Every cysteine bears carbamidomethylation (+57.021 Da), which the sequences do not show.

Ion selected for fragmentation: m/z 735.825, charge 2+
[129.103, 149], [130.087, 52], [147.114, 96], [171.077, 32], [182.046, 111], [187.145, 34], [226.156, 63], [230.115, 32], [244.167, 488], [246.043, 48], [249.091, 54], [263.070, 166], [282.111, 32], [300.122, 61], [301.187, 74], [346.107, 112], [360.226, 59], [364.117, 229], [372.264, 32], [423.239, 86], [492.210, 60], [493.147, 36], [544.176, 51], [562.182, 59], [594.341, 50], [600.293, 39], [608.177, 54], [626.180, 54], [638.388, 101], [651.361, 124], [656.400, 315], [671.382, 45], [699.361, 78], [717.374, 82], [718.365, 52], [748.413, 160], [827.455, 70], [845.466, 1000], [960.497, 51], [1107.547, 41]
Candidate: DM(+15.99)TM(+15.99)DPPGPHNVK [secure]
Formula: C60H95N17O22S2
Share of listed intensity explained: 60%
Backbone bonds with an ion: 9 of 12
Neutral mass: 1469.635 Da
Order taken from the database: D1-M2, P9-H10, N11-V12
Labelled peaks:
[129.103, 149] <y1-H2O>, [130.087, 52] <y1-NH3>, [147.114, 96] <y1>, [171.077, 32] <?>, [182.046, 111] <?>, [187.145, 34] <?>, [226.156, 63] <?>, [230.115, 32] <?>, [244.167, 488] <?>, [246.043, 48] <?>, [249.091, 54] <int(M(+15.99)T)>, [263.070, 166] <b2>, [282.111, 32] <?>, [300.122, 61] <b3-CH4SO>, [301.187, 74] <?>, [346.107, 112] <b3-H2O>, [360.226, 59] <y3>, [364.117, 229] <b3>, [372.264, 32] <?>, [423.239, 86] <y8²⁺>, [492.210, 60] <?>, [493.147, 36] <b4-H2O>, [544.176, 51] <?>, [562.182, 59] <b5-CH4SO>, [594.341, 50] <y5>, [600.293, 39] <int(PPGPHN)>, [608.177, 54] <b5-H2O>, [626.180, 54] <b5>, [638.388, 101] <?>, [651.361, 124] <y6>, [656.400, 315] <?>, [671.382, 45] <?>, [699.361, 78] <?>, [717.374, 82] <?>, [718.365, 52] <?>, [748.413, 160] <y7>, [827.455, 70] <?>, [845.466, 1000] <y8>, [960.497, 51] <y9>, [1107.547, 41] <y10>

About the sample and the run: The specimen is from Arabidopsis thaliana. Recorded for this sample: strain: Col-0; genotype: wild type; material: seedlings (cotyledons); treatment: none (no lincomycin); time: 6 days after sowing; extract: soluble protein fraction. The proteins had been digested by trypsin. Mass spectrometer: Q Exactive.